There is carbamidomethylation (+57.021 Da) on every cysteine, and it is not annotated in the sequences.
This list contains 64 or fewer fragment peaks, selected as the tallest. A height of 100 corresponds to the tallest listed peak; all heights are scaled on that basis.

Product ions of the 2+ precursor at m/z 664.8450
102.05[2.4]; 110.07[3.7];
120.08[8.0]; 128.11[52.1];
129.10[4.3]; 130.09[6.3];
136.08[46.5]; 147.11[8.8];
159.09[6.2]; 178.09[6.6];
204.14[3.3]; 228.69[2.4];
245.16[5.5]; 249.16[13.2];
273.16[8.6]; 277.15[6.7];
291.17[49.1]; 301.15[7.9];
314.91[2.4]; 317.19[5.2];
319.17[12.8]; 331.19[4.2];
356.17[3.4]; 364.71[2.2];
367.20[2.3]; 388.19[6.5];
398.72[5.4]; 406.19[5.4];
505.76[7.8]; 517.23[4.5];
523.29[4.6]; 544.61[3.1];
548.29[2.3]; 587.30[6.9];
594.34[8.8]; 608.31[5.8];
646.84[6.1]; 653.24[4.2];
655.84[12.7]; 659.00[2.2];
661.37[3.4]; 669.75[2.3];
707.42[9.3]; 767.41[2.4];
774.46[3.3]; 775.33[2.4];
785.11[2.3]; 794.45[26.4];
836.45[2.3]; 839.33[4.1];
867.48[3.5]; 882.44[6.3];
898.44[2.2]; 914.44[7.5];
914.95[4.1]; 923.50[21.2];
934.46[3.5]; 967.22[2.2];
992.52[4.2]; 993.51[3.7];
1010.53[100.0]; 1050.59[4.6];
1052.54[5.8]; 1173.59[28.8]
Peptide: (ac)-LYSESLARYGK [very strong]
Formula: C60H93N15O19 | Precursor error: -1.3 ppm | Explained intensity: 72% | Backbone bonds with an ion: 10 of 10 | Order not fixed by the main ion series: none
Peak labels: 147.11 is y1; 204.14 is y2; 367.20 is y3; 523.29 is y4; 594.34 is y5; 707.42 is y6; 794.45 is y7; 923.50 is y8; 1010.53 is y9; 505.76 is y9 2+; 1173.59 is y10; 587.30 is y10 2+; 319.17 is b2; 406.19 is b3; 129.10 is y1-H2O; 130.09 is y1-NH3; 992.52 is y9-H2O; 993.51 is y9-NH3; 301.15 is b2-H2O; 388.19 is b3-H2O; 517.23 is b4-H2O; 128.11 is a1; 291.17 is a2; 655.84 is parent-H2O 2+; 102.05 is imm(E); 136.08 is imm(Y)

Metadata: Material from Homo sapiens was analysed. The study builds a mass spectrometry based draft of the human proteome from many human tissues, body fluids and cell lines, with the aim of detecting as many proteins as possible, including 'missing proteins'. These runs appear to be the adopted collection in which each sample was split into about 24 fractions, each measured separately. Digestion: trypsin. Fragmentation | HCD.